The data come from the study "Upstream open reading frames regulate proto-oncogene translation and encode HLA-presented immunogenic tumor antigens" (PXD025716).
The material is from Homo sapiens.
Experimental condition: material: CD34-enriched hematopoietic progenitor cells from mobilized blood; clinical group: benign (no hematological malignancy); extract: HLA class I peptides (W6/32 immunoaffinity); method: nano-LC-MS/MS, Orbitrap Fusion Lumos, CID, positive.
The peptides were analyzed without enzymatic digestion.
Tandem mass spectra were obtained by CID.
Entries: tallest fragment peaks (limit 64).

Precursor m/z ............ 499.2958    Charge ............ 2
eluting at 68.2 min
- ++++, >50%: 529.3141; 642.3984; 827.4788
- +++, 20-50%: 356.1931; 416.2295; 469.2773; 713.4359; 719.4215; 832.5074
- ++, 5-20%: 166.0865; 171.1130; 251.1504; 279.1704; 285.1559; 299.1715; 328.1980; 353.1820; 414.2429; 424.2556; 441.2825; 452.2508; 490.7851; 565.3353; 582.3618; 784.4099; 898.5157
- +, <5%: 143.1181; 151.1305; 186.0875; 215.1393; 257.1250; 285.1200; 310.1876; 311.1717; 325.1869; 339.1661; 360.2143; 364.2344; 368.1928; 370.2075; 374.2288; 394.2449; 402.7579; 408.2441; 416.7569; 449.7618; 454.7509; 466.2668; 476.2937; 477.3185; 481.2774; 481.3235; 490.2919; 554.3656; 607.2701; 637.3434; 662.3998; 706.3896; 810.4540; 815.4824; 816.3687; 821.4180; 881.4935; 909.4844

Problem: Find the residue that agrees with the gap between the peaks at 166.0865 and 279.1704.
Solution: The interval measures 113.0839 and matches leucine or isoleucine (L/I), residue mass 113.0841.

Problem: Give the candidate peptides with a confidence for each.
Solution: VANAIIHLF
Posterior probability: 99%

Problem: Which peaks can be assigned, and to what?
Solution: 529.31 (y(4)); 827.48 (y(7)); 642.40 (y(5)); 469.28 (b(5)); 416.23 (y(3)); 356.19 (b(4)); 713.44 (y(6)); 719.42 (b(7)); 832.51 (b(8)); 582.36 (b(6)); 452.25 (b(5)-NH3); 285.16 (b(3)); 414.24 (y(7)++); 565.34 (b(6)-NH3); 279.17 (y(2)); 171.11 (b(2)); 441.28 (a(5)); 898.52 (y(8)); 490.79 (prec-NH3++); 328.20 (a(4)); 251.15 (int(IH)); 166.09 (y(1)); 299.17 (int(NAI)); 364.23 (int(IIH)); 416.76 (b(8)++); 143.12 (a(2)); 370.21 (int(ANAI)); 477.32 (int(IIHL)); 810.45 (y(7)-NH3); 339.17 (b(4)-NH3); 257.13 (int(ANA)); 449.76 (y(8)++); 490.29 (prec-H2O++); 408.24 (b(8)-NH3++); 881.49 (y(8)-NH3); 186.09 (int(AN)); 815.48 (b(8)-NH3); 360.21 (b(7)++); 554.37 (a(6))

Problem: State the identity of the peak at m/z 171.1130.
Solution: Peak at m/z 171.1130, assigned b(2): the first 2 residues (VA), charge 1+.

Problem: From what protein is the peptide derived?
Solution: CAMPATH-1 antigen (CD52, P31358), residues 50 to 58.

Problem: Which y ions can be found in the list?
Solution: y1, y2, y3, y4, y5, y6, y7 and y8.